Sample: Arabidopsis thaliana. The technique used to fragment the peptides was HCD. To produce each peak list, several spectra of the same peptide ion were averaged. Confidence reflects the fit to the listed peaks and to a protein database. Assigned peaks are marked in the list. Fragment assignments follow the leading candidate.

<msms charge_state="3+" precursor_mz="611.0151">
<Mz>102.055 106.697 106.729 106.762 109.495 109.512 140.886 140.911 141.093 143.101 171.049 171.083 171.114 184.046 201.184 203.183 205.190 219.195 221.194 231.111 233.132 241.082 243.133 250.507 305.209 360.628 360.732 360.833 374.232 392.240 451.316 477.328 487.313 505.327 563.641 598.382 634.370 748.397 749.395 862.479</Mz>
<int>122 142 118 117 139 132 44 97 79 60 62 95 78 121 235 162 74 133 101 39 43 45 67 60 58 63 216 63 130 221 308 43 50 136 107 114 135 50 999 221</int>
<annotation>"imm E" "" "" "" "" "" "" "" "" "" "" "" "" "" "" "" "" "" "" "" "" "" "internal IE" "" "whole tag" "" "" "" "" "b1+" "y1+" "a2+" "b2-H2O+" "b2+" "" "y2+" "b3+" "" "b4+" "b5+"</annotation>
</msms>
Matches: {"[iTRAQ8plex]-SIEDLLEEFK[iTRAQ8plex]": 0.99}
Mods: an iTRAQ 8-plex tag on the N-terminus and an iTRAQ 8-plex tag on K10
Elemental formula: C69[13C]14H135N17[15N]2O26
Monoisotopic mass: 1830.0236 Da
Matched intensity: 47%
Backbone bonds with an ion: 7 of 9
Order taken from the database: L6-E8